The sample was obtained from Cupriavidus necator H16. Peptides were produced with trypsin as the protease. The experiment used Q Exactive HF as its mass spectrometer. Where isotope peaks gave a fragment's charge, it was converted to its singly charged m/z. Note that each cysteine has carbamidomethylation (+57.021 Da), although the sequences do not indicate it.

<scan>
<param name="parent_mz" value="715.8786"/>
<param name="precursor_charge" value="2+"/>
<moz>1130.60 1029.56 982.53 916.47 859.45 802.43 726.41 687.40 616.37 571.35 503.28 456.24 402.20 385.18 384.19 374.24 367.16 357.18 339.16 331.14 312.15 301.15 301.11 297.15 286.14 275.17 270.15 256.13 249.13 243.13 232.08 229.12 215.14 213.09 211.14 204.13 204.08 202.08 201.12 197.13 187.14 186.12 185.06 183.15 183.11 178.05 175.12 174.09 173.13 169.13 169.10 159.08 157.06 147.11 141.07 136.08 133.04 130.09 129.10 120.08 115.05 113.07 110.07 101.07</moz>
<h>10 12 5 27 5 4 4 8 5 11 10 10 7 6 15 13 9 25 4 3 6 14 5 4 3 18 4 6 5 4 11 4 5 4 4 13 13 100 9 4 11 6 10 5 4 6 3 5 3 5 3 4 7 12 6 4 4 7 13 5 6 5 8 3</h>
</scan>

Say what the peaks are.
ion	m/z
int(GG)	115.05
y1-H2O	129.10
y1-NH3	130.09
y1	147.11
int(VT-CO)	173.13
a2	174.09
int(VT-H2O)	183.11
b2-NH3	185.06
y2-H2O	186.12
int(TL-CO)	187.14
int(TL-H2O)	197.13
int(VT)	201.12
b2	202.08
y2	204.13
int(TL)	215.14
int(EV)	229.12
int(IE)	243.13
y3	275.17
int(GGN(deam)A)	301.11
b3	301.15
int(GN(deam)AI)	357.18
y4	374.24
b4-H2O	384.19
b4-NH3	385.18
b4	402.20
y5	503.28
y6	616.37
y7	687.40
y8	802.43
y9	859.45
y10	916.47
y11	1029.56
y12	1130.60

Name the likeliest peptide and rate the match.
SNVTLGGN(deam)AIEVAGK, probability 99%

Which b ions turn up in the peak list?
b2, b3 and b4.

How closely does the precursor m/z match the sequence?
The calculated value is m/z 715.8779, and the resulting error is +1.0 ppm.